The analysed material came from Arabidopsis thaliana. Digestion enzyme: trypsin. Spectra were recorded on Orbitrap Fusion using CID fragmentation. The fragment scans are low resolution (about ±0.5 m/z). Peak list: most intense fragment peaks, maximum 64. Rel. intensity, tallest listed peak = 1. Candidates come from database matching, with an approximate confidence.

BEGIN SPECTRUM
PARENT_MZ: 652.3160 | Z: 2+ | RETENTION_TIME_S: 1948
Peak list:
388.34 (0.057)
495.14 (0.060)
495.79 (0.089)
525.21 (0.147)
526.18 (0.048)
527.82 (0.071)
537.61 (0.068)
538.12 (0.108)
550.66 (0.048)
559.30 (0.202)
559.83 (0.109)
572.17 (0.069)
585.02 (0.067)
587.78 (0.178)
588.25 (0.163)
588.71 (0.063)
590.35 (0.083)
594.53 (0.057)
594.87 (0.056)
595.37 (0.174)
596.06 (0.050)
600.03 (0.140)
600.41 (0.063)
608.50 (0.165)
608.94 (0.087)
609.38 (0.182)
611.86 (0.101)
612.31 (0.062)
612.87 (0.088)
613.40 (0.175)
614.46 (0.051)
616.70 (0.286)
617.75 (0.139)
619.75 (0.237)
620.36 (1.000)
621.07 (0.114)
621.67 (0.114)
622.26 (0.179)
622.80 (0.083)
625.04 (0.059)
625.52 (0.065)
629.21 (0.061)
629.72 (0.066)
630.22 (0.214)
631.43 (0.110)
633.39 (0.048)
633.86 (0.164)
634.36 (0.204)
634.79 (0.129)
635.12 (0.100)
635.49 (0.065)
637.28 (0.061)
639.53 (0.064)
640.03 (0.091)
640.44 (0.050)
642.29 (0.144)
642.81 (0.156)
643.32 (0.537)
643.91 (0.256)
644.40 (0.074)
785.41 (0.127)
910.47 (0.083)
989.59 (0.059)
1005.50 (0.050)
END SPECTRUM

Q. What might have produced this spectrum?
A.
  ANEGFM(+15.99)IHNVR	99%

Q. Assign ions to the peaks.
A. 388.34 y3+ | 525.21 y4+ | 785.41 y6+ | 989.59 y8+ | 559.83 y9++ | 643.32 p-H2O++ | 526.18 y4+ isotope

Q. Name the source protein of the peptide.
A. Protein MEI2-like 1 (ML1, Q8W4I9), residues 519 to 529 (shared; other genes: 3).

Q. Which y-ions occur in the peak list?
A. y3, y4, y6, y8 and y9.